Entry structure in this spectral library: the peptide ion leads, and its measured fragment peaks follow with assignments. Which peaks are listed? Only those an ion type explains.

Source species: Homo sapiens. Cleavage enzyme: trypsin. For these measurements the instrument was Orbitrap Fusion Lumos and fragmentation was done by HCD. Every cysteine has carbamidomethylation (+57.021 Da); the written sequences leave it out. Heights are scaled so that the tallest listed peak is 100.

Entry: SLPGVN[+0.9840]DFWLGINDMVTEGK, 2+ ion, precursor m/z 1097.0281
<peaks>
1063.509;100 (y10)
369.176;60 (int(PGVN[+0.9840]))
434.224;59 (y4)
484.204;55 (int(PGVN[+0.9840]D))
996.973;53 (y18(2+))
1176.593;52 (y11)
893.404;37 (y8)
1362.672;31 (y12)
204.134;30 (y2)
155.081;24 (int(PG))
254.150;21 (int(PGV))
664.334;20 (y6)
533.293;19 (y5)
173.128;17 (a2)
631.272;17 (int(PGVN[+0.9840]DF))
333.177;14 (y3)
1006.488;13 (y9)
1509.741;12 (y13)
315.166;11 (y3-H2O)
779.361;11 (y7)
1739.796;9 (y15)
564.209;8 (int(N[+0.9840]DFW))
813.377;7 (b8-H2O)
129.102;6 (y1-H2O)
1624.766;6 (y14)
201.123;6 (b2)
999.457;6 (b9-H2O)
378.129;6 (int(N[+0.9840]DF))
355.197;5 (b4)
337.187;5 (b4-H2O)
</peaks>
Reliability: near certain

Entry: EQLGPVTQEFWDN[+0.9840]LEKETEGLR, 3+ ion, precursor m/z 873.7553
<peaks>
529.277;100 (y9-NH3(2+))
258.108;26 (b2)
998.470;26 (y16(2+))
240.098;24 (b2-H2O)
1097.031;21 (y18(2+) M+1)
1304.634;21 (y11)
1125.041;20 (y19(2+))
1096.530;14 (y18(2+))
1182.084;13 (y20(2+) M+1)
230.113;13 (a2)
1189.607;12 (y10)
353.182;11 (b3-H2O)
652.821;10 (y11(2+))
819.395;10 (y13(2+))
410.203;10 (b4-H2O)
254.150;9 (int(GPV))
745.860;8 (y12(2+))
939.436;8 (y15-NH3(2+))
1181.582;8 (y20(2+))
832.453;8 (y7)
575.320;8 (y5)
883.917;8 (y14(2+))
644.304;7 (y11-NH3(2+))
1491.716;7 (y12 M+1)
1074.582;7 (y9)
1490.714;7 (y12)
704.358;7 (y6)
201.123;6 (int(VT))
595.305;6 (y10(2+))
241.082;5 (b2-NH3)
</peaks>
Reliability: near certain

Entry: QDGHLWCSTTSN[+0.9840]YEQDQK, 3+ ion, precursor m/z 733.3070
<peaks>
1012.422;100 (y8)
925.391;70 (y7)
810.364;67 (y6)
275.171;61 (y2)
1113.470;57 (y9)
647.300;54 (y5)
390.198;49 (y3)
534.229;47 (b5-NH3)
880.341;42 (b7-NH3)
258.145;40 (y2-NH3)
720.307;38 (b6-NH3)
518.257;31 (y4)
136.076;29 (imm Y)
737.338;27 (b6)
129.102;25 (y1-H2O)
421.145;24 (b4-NH3)
147.113;23 (y1)
257.161;23 (y2-H2O)
551.257;22 (b5)
533.247;22 (b5-H2O)
501.230;20 (y4-NH3)
159.092;19 (imm W)
719.324;17 (b6-H2O)
133.043;17 (imm C(cam))
440.182;17 (b7-H2O(2+))
897.364;16 (b7)
967.374;15 (b8-NH3)
1214.516;15 (y10)
360.658;13 (b6-NH3(2+))
1301.556;13 (y11)
500.246;13 (y4-H2O)
994.415;12 (y8-H2O)
</peaks>
Reliability: near certain